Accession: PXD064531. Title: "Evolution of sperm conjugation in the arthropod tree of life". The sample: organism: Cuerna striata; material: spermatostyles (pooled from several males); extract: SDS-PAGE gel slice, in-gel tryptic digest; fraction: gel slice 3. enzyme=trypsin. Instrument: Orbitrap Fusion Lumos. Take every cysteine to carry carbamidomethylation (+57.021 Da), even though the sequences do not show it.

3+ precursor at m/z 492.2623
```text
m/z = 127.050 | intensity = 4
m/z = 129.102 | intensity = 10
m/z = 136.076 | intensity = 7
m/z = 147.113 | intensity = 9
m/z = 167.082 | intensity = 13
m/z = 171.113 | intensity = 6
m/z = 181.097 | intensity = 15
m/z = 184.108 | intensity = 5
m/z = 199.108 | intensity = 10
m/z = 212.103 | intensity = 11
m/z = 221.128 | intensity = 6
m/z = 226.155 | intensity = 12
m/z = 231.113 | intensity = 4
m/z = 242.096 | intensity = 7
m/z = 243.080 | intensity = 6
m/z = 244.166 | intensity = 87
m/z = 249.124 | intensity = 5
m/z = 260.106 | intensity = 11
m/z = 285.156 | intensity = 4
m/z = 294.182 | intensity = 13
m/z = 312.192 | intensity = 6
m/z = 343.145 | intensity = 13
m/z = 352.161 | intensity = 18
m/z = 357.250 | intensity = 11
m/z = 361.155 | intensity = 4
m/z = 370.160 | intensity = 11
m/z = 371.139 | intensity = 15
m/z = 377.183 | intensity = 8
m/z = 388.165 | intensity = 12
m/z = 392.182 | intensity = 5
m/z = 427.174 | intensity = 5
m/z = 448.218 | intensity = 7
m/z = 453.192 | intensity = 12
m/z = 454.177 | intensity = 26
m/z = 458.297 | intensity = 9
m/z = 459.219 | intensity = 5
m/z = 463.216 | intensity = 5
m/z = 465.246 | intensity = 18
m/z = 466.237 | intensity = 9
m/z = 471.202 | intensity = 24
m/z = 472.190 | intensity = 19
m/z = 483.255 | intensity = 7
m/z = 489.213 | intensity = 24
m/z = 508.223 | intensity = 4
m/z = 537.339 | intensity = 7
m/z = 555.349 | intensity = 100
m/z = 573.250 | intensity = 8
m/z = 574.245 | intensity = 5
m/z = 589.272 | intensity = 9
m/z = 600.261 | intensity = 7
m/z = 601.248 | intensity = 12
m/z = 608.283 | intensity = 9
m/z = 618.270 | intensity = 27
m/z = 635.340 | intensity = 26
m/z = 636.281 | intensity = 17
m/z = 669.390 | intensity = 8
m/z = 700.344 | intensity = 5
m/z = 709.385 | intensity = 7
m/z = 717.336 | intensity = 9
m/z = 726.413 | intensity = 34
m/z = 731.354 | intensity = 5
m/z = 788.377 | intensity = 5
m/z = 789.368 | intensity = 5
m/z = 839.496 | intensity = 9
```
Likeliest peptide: QMQTFLGNPTIPK
Reliability: 99%
Could also be: -
Modifications: none
Formula: C66H107N17O19S
Monoisotopic mass: 1473.7650 Da
Precursor error: +0.1 ppm
Cleavages seen: 11 of 12
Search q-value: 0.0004
Source protein: Amine oxidase domain-containing protein (g.28406, A0A1B6GBZ3)
Position in protein: 446-458
Fragment annotation:
```text
m/z = 127.050 | intensity = 4 | ann = unknown
m/z = 129.102 | intensity = 10 | ann = y1-H2O
m/z = 136.076 | intensity = 7 | ann = unknown
m/z = 147.113 | intensity = 9 | ann = y1
m/z = 167.082 | intensity = 13 | ann = unknown
m/z = 171.113 | intensity = 6 | ann = internal LG
m/z = 181.097 | intensity = 15 | ann = internal PT-H2O
m/z = 184.108 | intensity = 5 | ann = internal NP-CO
m/z = 199.108 | intensity = 10 | ann = internal PT
m/z = 212.103 | intensity = 11 | ann = internal NP
m/z = 221.128 | intensity = 6 | ann = internal TF-CO
m/z = 226.155 | intensity = 12 | ann = y2-H2O
m/z = 231.113 | intensity = 4 | ann = internal TF-H2O
m/z = 242.096 | intensity = 7 | ann = b2-H2O
m/z = 243.080 | intensity = 6 | ann = b2-NH3
m/z = 244.166 | intensity = 87 | ann = y2
m/z = 249.124 | intensity = 5 | ann = internal TF
m/z = 260.106 | intensity = 11 | ann = b2
m/z = 285.156 | intensity = 4 | ann = internal LGN
m/z = 294.182 | intensity = 13 | ann = internal PTI-H2O
m/z = 312.192 | intensity = 6 | ann = internal PTI
m/z = 343.145 | intensity = 13 | ann = internal MQT-H2O
m/z = 352.161 | intensity = 18 | ann = unknown
m/z = 357.250 | intensity = 11 | ann = y3
m/z = 361.155 | intensity = 4 | ann = internal MQT
m/z = 370.160 | intensity = 11 | ann = unknown
m/z = 371.139 | intensity = 15 | ann = b3-NH3
m/z = 377.183 | intensity = 8 | ann = internal QTF
m/z = 388.165 | intensity = 12 | ann = b3
m/z = 392.182 | intensity = 5 | ann = unknown
m/z = 427.174 | intensity = 5 | ann = unknown
m/z = 448.218 | intensity = 7 | ann = unknown
m/z = 453.192 | intensity = 12 | ann = unknown
m/z = 454.177 | intensity = 26 | ann = unknown
m/z = 458.297 | intensity = 9 | ann = y4
m/z = 459.219 | intensity = 5 | ann = unknown
m/z = 463.216 | intensity = 5 | ann = unknown
m/z = 465.246 | intensity = 18 | ann = unknown
m/z = 466.237 | intensity = 9 | ann = unknown
m/z = 471.202 | intensity = 24 | ann = b4-H2O
m/z = 472.190 | intensity = 19 | ann = b4-NH3
m/z = 483.255 | intensity = 7 | ann = unknown
m/z = 489.213 | intensity = 24 | ann = b4
m/z = 508.223 | intensity = 4 | ann = internal MQTF
m/z = 537.339 | intensity = 7 | ann = y5-H2O
m/z = 555.349 | intensity = 100 | ann = y5
m/z = 573.250 | intensity = 8 | ann = unknown
m/z = 574.245 | intensity = 5 | ann = unknown
m/z = 589.272 | intensity = 9 | ann = unknown
m/z = 600.261 | intensity = 7 | ann = unknown
m/z = 601.248 | intensity = 12 | ann = unknown
m/z = 608.283 | intensity = 9 | ann = a5
m/z = 618.270 | intensity = 27 | ann = b5-H2O
m/z = 635.340 | intensity = 26 | ann = unknown
m/z = 636.281 | intensity = 17 | ann = b5
m/z = 669.390 | intensity = 8 | ann = y6
m/z = 700.344 | intensity = 5 | ann = unknown
m/z = 709.385 | intensity = 7 | ann = y7-NH3
m/z = 717.336 | intensity = 9 | ann = unknown
m/z = 726.413 | intensity = 34 | ann = y7
m/z = 731.354 | intensity = 5 | ann = b6-H2O
m/z = 788.377 | intensity = 5 | ann = b7-H2O
m/z = 789.368 | intensity = 5 | ann = unknown
m/z = 839.496 | intensity = 9 | ann = y8
```